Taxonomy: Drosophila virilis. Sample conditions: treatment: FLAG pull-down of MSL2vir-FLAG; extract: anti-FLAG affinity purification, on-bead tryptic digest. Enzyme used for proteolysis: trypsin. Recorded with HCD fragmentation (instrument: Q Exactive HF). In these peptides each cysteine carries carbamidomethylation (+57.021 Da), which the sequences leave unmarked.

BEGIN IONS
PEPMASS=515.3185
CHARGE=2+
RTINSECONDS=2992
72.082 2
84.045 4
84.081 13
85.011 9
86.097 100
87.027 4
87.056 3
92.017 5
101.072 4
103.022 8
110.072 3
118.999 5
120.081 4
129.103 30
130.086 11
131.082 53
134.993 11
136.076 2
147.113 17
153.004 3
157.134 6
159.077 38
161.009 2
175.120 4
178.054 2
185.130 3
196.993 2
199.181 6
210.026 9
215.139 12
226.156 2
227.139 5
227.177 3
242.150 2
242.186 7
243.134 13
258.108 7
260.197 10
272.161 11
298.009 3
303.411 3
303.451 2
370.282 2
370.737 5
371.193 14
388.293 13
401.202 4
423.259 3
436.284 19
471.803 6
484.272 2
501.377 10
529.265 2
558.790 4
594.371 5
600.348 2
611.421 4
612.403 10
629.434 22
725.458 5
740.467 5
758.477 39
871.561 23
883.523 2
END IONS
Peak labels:
y1 +K 147.113
y2 +L 260.197
y3 +K 388.293
y4 +I 501.377
y5 +Q 629.434
y6 +E 758.477
y7 +L 871.561
y7(2+) 436.284
y8(2+) +A 471.803
b2 +SA 159.077
b3 +L 272.161
b4 +E 401.202
b5 +Q 529.265
b8 +IKL 883.523
y1-18 129.103
y1-17 130.086
y2-18 242.186
y3-18 370.282
y5-17 612.403
y6-18 740.467
y6-18(2+) 370.737
a2 131.082
int. AL-28 157.134
int. AL 185.130
int. LE-28 215.139
int. QI 242.150
int. LE 243.134
int. EQ 258.108
int. LEQ 371.193
immonium E-18 84.045
immonium K-17 84.081
immonium L/I 86.097
immonium Q 101.072
Best hit: SALEQIKLK 99%
Chemical formula: C46H84N12O14
Monoisotopic mass: 1028.6230 Da
Precursor error: -0.5 ppm
Bond coverage: 8 of 8
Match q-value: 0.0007
Protein: Uncharacterized protein, isoform A (Dvir\GJ23255, B4LZI6)
Location: 358-366
Protein's organism: Drosophila virilis
Measured neutral mass: 1028.622 Da
Residues the ladder does not order: none